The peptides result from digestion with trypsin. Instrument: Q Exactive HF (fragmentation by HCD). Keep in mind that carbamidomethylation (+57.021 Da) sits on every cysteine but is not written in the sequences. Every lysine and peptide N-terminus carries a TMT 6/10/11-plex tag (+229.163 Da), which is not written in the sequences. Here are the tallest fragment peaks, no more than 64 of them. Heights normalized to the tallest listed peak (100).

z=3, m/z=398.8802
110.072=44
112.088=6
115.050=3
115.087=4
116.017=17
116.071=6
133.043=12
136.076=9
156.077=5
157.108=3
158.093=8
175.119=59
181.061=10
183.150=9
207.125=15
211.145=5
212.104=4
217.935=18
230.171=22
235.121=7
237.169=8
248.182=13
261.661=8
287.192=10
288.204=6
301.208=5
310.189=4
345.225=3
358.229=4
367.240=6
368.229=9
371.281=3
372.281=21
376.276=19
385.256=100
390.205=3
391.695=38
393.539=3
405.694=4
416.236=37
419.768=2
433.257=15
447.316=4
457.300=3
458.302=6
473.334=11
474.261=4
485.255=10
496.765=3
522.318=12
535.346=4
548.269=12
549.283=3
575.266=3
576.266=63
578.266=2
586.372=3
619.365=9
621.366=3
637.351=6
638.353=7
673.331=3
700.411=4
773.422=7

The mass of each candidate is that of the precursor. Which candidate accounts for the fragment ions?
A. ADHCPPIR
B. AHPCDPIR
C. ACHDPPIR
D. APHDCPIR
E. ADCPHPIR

Choice E (ADCPHPIR).

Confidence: secure, 99%
What each peak is: 175.119 y1 +R | 288.204 y2 +I | 385.256 y3 +P | 522.318 y4 +H | 261.661 y4^2 | 619.365 y5 +P | 310.189 y5^2 | 390.205 y6^2 +C | 301.208 b1 +A | 416.236 b2 +D | 576.266 b3 +C | 405.694 b5^2 +PH | 157.108 y1-18 | 158.093 y1-17 | 368.229 y3-17 | 548.269 a3 | 183.150 PI-28 internal | 207.125 PH-28 internal | 211.145 PI internal | 235.121 PH internal | 110.072 immonium H | 112.088 immonium R-17 | 133.043 immonium C(cam) | 230.171 intact tag